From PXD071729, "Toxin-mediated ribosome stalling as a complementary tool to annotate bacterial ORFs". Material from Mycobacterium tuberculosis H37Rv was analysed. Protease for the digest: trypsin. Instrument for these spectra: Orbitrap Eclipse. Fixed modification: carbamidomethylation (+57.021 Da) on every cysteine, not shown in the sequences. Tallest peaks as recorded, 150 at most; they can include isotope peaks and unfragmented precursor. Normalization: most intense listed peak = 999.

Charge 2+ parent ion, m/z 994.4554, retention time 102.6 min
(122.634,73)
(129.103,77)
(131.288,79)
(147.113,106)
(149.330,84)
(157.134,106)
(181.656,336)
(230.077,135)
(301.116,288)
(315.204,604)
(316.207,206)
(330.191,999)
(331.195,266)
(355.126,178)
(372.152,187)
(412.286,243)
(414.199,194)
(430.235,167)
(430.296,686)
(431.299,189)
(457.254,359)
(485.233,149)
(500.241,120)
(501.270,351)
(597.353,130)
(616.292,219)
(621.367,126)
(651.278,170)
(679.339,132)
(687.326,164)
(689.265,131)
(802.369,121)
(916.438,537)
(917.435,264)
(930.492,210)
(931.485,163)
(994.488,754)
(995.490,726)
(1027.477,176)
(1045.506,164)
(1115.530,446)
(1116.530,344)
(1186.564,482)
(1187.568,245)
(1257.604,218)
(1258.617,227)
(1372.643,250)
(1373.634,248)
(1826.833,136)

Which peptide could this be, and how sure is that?
1. LANDAMDAAAQSAAADADPAK - 0.99

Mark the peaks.
147.113 -> y1+ | 315.204 -> y3+ | 430.235 -> y4+ | 501.270 -> y5+ | 616.292 -> y6+ | 687.326 -> y7+ | 916.438 -> y10+ | 1115.530 -> y12+ | 1186.564 -> y13+ | 1257.604 -> y14+ | 414.199 -> b4+ | 485.233 -> b5+ | 1372.643 -> b15+ | 129.103 -> y1-H2O+ | 1027.477 -> y11-NH3+ | 157.134 -> a2+ | 230.077 -> int(ND) | 301.116 -> int(AND) | 372.152 -> int(ANDA) | 316.207 -> y3+ isotope | 917.435 -> y10+ isotope | 1116.530 -> y12+ isotope | 1187.568 -> y13+ isotope | 1258.617 -> y14+ isotope

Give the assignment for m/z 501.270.
Peak m/z 501.270 -> y5+: the last 5 residues (ADPAK), charge 1+.